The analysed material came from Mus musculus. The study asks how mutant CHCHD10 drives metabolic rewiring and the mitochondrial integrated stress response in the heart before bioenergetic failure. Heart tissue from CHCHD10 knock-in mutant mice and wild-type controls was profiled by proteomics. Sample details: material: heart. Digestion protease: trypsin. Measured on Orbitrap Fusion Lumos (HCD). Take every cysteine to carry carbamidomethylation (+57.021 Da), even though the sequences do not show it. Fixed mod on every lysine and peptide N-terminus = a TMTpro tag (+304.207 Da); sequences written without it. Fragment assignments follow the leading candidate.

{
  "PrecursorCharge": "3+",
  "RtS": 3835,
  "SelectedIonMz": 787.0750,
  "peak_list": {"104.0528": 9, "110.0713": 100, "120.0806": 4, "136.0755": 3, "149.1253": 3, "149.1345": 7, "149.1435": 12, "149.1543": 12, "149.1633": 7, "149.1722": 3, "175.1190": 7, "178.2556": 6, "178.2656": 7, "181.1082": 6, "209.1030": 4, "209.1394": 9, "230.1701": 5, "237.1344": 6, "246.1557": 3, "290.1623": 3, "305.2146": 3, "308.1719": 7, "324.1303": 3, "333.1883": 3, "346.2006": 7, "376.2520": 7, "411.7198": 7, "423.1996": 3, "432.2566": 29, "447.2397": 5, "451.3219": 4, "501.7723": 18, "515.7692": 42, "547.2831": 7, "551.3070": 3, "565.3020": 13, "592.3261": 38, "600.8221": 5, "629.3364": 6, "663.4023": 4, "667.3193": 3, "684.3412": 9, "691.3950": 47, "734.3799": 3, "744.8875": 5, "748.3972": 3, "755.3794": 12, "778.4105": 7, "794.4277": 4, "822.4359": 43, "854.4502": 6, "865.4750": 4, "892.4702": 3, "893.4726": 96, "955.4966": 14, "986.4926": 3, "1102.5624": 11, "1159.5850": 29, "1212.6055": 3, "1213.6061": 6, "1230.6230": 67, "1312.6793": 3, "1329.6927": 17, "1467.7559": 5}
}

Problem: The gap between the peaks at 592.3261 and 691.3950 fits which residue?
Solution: The gap amounts to 99.0689; the matching residue is valine (V) at residue mass 99.0684.

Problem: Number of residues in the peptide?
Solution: The peptide has 20 residues.

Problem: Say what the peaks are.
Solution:
175.1190 y1
246.1557 y2
333.1883 y3
432.2566 y4
547.2831 y5
684.3412 y6
755.3794 y7
854.4502 y8
955.4966 y9
1102.5624 y10
1159.5850 y11
1230.6230 y12
1329.6927 y13
376.2520 b1
592.3261 b3
691.3950 b4
822.4359 b5
893.4726 b6
515.7692 b7^2
565.3020 b8^2
600.8221 b9^2
629.3364 b10^2
667.3193 y6-NH3
1212.6055 y12-H2O
1213.6061 y12-NH3
663.4023 a4
865.4750 a6
181.1082 int AH-CO
209.1030 int AH
209.1394 int HV-CO
237.1344 int HV
308.1719 int AHV
324.1303 int AHD
423.1996 int VAHD
104.0528 immonium M
110.0713 immonium H
120.0806 immonium F
305.2146 cleaved tag

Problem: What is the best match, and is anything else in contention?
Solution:
1) ATDVMAHVAGFTVAHDVSAR 99%

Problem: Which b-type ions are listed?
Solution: b1, b3, b4, b5, b6, b7, b8, b9 and b10.

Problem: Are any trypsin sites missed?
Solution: None present.